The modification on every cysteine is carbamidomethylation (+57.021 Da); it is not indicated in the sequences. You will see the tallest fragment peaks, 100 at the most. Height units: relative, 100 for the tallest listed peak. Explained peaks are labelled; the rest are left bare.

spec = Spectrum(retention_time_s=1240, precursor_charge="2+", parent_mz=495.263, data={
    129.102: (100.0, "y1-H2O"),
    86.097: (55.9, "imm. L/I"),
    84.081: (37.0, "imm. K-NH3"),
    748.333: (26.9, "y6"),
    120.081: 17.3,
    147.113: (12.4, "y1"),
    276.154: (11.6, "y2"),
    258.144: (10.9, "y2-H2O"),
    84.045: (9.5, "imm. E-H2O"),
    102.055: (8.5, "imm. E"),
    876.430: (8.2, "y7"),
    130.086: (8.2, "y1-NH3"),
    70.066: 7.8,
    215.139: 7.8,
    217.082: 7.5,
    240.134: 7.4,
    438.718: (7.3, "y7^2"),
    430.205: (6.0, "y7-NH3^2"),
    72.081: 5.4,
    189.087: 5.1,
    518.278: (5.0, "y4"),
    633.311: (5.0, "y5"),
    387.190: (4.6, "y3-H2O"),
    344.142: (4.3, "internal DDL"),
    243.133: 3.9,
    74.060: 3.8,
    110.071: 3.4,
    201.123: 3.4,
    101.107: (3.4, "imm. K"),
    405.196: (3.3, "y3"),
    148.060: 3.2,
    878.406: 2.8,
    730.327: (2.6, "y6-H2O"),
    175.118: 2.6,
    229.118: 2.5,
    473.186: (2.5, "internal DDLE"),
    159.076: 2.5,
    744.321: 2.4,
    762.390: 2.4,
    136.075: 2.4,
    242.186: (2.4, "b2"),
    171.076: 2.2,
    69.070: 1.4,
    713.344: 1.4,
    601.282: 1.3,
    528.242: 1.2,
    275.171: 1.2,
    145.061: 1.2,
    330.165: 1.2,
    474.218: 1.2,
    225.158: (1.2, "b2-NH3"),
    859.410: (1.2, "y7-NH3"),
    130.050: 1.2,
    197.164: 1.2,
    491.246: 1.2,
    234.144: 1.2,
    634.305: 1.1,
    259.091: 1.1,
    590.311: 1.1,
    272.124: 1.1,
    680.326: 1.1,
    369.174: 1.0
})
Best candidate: LKDDLEEK
Match confidence: 0.90
Close rivals: none close
Chemical formula: C42H72N10O17 | Calculated mass: 988.5077 Da | Explained intensity: 74% | Bond coverage: 7 of 7 | Precursor neutral mass: 988.511 Da

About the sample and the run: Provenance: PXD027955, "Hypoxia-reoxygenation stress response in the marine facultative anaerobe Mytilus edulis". Sampled organism(s): Mytilus edulis. The sample: material: digestive gland mitochondria; extract: phosphoprotein enrichment; treatment: normoxic control. The proteins had been digested by trypsin. The mass spectrometer used for acquisition was Q Exactive.